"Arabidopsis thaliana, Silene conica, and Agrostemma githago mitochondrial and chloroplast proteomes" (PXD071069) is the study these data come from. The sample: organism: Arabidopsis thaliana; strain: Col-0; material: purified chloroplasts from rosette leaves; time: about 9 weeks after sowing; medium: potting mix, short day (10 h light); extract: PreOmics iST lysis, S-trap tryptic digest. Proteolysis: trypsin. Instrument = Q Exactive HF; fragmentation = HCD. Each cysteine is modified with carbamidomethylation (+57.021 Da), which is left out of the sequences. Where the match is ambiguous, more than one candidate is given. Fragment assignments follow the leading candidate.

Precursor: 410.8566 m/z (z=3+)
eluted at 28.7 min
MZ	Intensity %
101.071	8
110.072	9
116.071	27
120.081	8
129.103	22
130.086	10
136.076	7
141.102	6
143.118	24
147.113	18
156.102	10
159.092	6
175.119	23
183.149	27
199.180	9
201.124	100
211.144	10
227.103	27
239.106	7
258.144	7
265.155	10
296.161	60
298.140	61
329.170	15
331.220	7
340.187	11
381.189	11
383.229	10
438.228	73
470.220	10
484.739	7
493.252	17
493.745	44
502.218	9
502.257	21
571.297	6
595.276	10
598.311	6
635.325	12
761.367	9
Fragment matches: [(147.11, "y1 +K"), (598.31, "y4 +WHQ"), (502.22, "y7(2+) +M(+15.99)EE"), (129.10, "y1-H2O"), (130.09, "y1-NH3"), (258.14, "y2-NH3"), (470.22, "y7-CH4SO(2+)"), (101.07, "imm Q"), (110.07, "imm H"), (159.09, "imm W")]
First choice: GGIM(+15.99)EEWHQK
ID confidence: 90%
Chemical formula: C53H79N15O17S